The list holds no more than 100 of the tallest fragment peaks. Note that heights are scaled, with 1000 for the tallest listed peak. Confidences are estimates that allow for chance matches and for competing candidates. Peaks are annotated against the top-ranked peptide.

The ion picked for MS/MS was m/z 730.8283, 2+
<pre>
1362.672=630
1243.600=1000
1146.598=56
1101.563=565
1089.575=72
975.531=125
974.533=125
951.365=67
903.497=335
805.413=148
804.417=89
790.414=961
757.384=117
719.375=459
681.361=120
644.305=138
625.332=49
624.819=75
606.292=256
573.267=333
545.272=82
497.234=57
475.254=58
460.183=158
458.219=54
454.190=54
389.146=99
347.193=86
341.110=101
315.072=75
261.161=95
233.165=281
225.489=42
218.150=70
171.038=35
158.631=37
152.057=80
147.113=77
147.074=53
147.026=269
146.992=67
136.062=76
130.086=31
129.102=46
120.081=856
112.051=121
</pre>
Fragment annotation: imm F = 120.081; y(1)-H2O+ = 129.102; y(1)-NH3+ = 130.086; y(1)+ = 147.113; y(2)+ = 218.150; b(2)+ = 315.072; y(3)+ = 347.193; b(4)-H3PO4+ = 389.146; b(5)-H3PO4+ = 460.183; y(4)+ = 475.254; b(6)-H3PO4+ = 573.267; y(5)+ = 606.292; b(7)-H3PO4+ = 644.305; y(6)+ = 719.375; b(8)-H3PO4+ = 757.384; y(7)+ = 790.414; y(8)+ = 903.497; y(9)+ = 974.533; y(9)+ M+1 = 975.531
Candidate: FS[+79.9663]GDALALMQEAK
How sure: very strong
Error: +0.1 ppm
Matched intensity: 50%
Bonds covered: 10 of 12
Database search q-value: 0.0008
Neutral mass: 1459.642 Da
Residues the ladder does not order: F1-S2, G3-D4

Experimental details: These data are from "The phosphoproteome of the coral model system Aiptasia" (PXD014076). Sample organism: Exaiptasia diaphana. Recorded for this sample: material: whole anemones; extract: TiO2 phosphopeptide enrichment after high pH fractionation. The peptides result from digestion with trypsin. These are deconvoluted peaks, so an ion of higher charge, the precursor included, can appear at its 1+ m/z.